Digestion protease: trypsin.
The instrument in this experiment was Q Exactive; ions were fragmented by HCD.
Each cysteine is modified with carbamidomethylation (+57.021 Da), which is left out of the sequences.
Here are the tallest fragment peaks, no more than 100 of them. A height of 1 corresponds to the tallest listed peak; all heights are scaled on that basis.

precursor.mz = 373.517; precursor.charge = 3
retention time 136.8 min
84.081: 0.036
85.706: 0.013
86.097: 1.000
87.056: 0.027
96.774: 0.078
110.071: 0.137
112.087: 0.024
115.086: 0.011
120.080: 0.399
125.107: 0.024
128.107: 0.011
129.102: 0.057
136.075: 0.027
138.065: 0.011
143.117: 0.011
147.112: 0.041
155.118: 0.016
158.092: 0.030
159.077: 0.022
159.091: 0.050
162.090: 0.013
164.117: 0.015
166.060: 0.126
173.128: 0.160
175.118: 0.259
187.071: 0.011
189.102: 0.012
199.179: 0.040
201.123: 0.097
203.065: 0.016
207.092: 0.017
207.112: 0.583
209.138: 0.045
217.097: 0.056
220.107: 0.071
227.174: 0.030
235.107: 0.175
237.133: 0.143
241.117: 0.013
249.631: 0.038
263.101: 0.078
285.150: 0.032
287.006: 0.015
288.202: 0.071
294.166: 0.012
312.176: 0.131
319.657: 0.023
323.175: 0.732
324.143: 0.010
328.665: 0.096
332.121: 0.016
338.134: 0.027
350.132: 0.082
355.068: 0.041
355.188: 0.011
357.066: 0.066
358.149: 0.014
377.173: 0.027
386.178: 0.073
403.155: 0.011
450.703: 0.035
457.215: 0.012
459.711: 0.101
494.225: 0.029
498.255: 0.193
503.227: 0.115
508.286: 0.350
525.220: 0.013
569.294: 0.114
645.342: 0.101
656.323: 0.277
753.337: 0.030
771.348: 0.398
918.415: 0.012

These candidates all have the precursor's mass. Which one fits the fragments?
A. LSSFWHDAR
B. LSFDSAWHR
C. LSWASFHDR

(B)
Matched b and y ions stand at 5 for A, 14 for B and 5 for C.

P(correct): 99%
Identified fragments:
y1	175.118
y2	312.176
y3	498.255
y3(2+)	249.631
y4	569.294
y4(2+)	285.150
y5	656.323
y5(2+)	328.665
y6	771.348
y6(2+)	386.178
y7	918.415
y7(2+)	459.711
y8(2+)	503.227
b2	201.123
y1-NH3	158.092
y2-H2O	294.166
y3-NH3(2+)	241.117
y5-H2O(2+)	319.657
y6-H2O	753.337
y6-H2O(2+)	377.173
y7-H2O(2+)	450.703
y8-H2O(2+)	494.225
a2	173.128
int SA	159.077
int DS	203.065
int SF-CO	207.112
int SF-H2O	217.097
int SF	235.107
int FD	263.101
int WH	324.143
int SFD-H2O	332.121
int SFD	350.132
L/I immonium	86.097
H immonium	110.071
R-NH3 immonium	112.087
F immonium	120.080
W immonium	159.091